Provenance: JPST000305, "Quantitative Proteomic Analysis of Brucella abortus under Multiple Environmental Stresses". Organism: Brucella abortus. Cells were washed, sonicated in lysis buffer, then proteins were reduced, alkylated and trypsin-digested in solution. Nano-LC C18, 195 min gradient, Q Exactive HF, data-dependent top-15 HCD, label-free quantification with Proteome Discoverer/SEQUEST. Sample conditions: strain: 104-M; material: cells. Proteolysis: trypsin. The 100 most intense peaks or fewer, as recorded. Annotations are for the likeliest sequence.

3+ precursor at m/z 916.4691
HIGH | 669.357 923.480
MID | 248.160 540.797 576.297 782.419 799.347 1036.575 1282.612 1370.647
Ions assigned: y2 +TK (248.160) | y5 +NVD (576.297) | y8 +SFI (923.480) | y9 +I (1036.575) | b7 (669.357)
Putative peptide: AQDVLAAIPDSPTVSDMISFINVDTK, 0.60
Observed mass: 2746.385 Da